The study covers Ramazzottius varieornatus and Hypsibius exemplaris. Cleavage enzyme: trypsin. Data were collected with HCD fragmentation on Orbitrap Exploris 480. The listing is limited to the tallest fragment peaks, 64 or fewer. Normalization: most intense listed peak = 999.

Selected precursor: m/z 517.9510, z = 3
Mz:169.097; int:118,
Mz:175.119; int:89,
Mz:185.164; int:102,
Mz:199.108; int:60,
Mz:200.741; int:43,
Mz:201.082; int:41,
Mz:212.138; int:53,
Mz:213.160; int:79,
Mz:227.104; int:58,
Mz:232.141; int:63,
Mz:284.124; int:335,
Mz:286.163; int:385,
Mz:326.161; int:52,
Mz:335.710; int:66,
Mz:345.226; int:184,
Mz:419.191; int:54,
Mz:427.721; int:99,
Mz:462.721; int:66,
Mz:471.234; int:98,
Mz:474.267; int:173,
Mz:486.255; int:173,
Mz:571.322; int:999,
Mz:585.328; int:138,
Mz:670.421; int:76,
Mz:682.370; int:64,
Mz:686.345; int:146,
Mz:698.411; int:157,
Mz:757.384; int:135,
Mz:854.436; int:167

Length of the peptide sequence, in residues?
14 residues.

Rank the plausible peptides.
VLKDEIPADPEIGR
ID confidence: 99%

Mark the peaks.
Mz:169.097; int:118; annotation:internal PA,
Mz:175.119; int:89; annotation:y1,
Mz:185.164; int:102; annotation:a2,
Mz:199.108; int:60; annotation:internal PE-CO,
Mz:200.741; int:43; annotation:?,
Mz:201.082; int:41; annotation:?,
Mz:212.138; int:53; annotation:?,
Mz:213.160; int:79; annotation:b2,
Mz:227.104; int:58; annotation:internal PE,
Mz:232.141; int:63; annotation:y2,
Mz:284.124; int:335; annotation:internal PAD,
Mz:286.163; int:385; annotation:y5^2+,
Mz:326.161; int:52; annotation:?,
Mz:335.710; int:66; annotation:?,
Mz:345.226; int:184; annotation:y3,
Mz:419.191; int:54; annotation:?,
Mz:427.721; int:99; annotation:y8^2+,
Mz:462.721; int:66; annotation:?,
Mz:471.234; int:98; annotation:?,
Mz:474.267; int:173; annotation:y4,
Mz:486.255; int:173; annotation:internal LKDE,
Mz:571.322; int:999; annotation:y5,
Mz:585.328; int:138; annotation:b5,
Mz:670.421; int:76; annotation:?,
Mz:682.370; int:64; annotation:?,
Mz:686.345; int:146; annotation:y6,
Mz:698.411; int:157; annotation:b6,
Mz:757.384; int:135; annotation:y7,
Mz:854.436; int:167; annotation:y8

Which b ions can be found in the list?
b2, b5 and b6.

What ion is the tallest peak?
m/z 571.322 is identified as y5, representing the last 5 residues (PEIGR), charge 1+.

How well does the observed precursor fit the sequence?
m/z calculated: 517.9508. Resulting error: +0.5 ppm.

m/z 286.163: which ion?
The peak at m/z 286.163 is y5^2+: the last 5 residues (PEIGR), charge 2+.